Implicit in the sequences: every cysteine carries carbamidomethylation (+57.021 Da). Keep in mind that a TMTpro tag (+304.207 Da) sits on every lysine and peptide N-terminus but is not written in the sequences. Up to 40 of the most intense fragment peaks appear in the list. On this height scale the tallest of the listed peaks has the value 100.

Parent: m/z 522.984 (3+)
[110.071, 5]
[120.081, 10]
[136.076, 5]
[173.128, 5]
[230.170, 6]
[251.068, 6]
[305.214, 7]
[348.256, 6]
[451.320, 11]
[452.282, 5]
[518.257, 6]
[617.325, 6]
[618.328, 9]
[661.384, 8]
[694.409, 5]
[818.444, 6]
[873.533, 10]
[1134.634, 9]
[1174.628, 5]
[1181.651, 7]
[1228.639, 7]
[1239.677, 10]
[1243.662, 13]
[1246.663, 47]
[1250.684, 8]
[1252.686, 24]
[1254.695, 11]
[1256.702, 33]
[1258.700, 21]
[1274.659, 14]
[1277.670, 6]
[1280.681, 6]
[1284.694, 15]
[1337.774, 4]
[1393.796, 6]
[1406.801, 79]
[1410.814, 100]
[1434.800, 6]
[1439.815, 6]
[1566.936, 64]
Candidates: unassigned

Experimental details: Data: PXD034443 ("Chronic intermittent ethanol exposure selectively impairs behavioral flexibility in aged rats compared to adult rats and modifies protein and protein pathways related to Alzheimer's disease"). Organism(s): Rattus norvegicus. The sample: material: hippocampus; time: young adult (8 weeks old at start); tmt mix: ethanol gavage and water gavage rats; fraction: 14. The protease here was trypsin. Acquisition instrument: Q Exactive HF.